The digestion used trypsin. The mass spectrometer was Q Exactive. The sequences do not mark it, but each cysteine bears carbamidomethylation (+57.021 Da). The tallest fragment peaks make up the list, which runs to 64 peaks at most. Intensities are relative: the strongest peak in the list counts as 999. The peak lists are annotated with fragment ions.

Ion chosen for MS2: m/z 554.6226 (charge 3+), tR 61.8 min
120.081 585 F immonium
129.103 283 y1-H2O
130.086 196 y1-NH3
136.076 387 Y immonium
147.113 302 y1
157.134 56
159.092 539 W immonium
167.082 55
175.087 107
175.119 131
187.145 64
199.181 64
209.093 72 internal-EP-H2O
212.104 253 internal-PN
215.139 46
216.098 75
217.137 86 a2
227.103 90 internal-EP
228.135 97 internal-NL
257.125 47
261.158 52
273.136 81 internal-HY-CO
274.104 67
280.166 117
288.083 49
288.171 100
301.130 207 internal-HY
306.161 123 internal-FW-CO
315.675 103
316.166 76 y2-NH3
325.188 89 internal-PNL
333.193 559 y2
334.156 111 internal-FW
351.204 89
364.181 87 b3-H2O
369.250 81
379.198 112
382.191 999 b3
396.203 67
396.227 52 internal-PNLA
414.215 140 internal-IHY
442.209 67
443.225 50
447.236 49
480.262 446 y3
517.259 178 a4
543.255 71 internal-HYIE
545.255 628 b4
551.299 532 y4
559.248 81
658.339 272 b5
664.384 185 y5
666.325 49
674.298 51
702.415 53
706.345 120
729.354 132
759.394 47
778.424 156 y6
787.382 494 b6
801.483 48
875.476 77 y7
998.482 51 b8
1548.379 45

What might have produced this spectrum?
MIHYIEPNLAFWK, high, 99%

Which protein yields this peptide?
DUF3160 domain-containing protein (TPHV1_20010, A0A0B7GSM1, Treponema phagedenis), residues 385 to 397.

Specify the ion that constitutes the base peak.
The ion at m/z 382.191 is b3, corresponding to the first 3 residues (MIH), charge 1+.

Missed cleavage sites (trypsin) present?
No.

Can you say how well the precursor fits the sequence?
m/z calculated: 554.6218. Resulting error: +1.4 ppm.